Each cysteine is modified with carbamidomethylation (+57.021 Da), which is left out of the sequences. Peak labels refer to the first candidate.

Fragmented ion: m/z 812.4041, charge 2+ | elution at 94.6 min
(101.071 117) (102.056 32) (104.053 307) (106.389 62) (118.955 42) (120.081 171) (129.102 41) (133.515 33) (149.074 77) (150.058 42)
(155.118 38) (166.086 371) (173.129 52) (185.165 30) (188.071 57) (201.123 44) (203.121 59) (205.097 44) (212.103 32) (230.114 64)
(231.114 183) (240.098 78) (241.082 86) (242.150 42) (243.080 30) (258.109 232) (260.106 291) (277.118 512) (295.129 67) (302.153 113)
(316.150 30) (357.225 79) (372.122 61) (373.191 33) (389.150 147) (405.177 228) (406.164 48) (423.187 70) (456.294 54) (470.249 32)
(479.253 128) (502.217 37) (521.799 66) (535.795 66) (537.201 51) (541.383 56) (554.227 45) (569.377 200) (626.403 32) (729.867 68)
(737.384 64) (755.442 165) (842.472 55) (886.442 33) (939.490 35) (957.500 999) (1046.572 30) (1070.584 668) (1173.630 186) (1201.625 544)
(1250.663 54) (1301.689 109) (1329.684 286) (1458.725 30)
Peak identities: 101.07 = imm(Q), 102.06 = imm(E), 104.05 = imm(M), 120.08 = imm(F), 166.09 = y1, 173.13 = a2, 201.12 = b2, 230.11 = int(QE-CO), 240.10 = int(QE-H2O), 258.11 = int(QE), 260.11 = int(MQ), 277.12 = y2-H2O, 295.13 = y2, 316.15 = int(SDI), 357.23 = b3, 373.19 = int(IMQ), 389.15 = int(MQE), 405.18 = y3-H2O, 406.16 = y3-NH3, 423.19 = y3, 456.29 = b4, 470.25 = b9-H2O 2+, 479.25 = b9 2+, 535.80 = b10 2+, 537.20 = y4-NH3, 541.38 = a5, 554.23 = y4, 569.38 = b5, 626.40 = b6, 729.87 = b13 2+, 755.44 = b7, 842.47 = b8, 939.49 = b9-H2O, 957.50 = b9, 1070.58 = b10, 1173.63 = a11, 1201.63 = b11, 1301.69 = a12, 1329.68 = b12, 1458.73 = b13
Leading candidate: SIRVIGESDIMQEF (prob. 99%)
Modifications: none; Monoisotopic mass: 1622.7974 Da; Precursor mass error: -2.3 ppm; Backbone bonds with an ion: 12 of 13; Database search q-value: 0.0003; Protein: Sorting nexin-27 (SNX27, Q96L92); Observed mass: 1622.794 Da; Cleavage: one end was not made by the enzyme

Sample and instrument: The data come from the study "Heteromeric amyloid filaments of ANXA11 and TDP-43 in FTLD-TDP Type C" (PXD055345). The biological material was derived from Homo sapiens. Proteolytic enzyme: chymotrypsin. Spectra were acquired by HCD fragmentation; the instrument was Q Exactive Plus.